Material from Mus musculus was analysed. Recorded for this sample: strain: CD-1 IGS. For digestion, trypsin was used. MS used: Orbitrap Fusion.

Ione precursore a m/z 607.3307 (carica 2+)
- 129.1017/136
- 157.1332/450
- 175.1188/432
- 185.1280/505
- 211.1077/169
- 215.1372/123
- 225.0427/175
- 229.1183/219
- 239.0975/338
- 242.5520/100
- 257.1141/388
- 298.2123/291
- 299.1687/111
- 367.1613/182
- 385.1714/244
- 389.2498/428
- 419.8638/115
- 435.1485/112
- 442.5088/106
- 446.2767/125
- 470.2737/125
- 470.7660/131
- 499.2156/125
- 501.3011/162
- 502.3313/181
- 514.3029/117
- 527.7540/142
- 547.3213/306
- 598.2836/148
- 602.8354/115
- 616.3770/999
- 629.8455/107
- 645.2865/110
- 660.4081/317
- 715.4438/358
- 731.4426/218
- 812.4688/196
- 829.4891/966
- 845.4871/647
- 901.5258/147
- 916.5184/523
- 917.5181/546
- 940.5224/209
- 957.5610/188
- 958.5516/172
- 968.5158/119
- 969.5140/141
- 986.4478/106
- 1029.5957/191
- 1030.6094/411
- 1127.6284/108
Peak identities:
y1: 175.1188
int. IT: 215.1372
a2: 229.1183
b2: 257.1141
b3-H2O: 367.1613
b3: 385.1714
y3: 389.2498
y8-H2O++: 470.2737
y8-NH3++: 470.7660
b4: 499.2156
y4: 502.3313
b5: 598.2836
y5: 616.3770
y6: 715.4438
y7-NH3: 812.4688
y7: 829.4891
y8-NH3: 940.5224
Likeliest peptide: [+27.9949]-DLQNVNITLR
Estimated confidence: 85%
Monoisotopic mass: 1212.6463 Da | Matched intensity: 42% | Precursor neutral mass: 1212.647 Da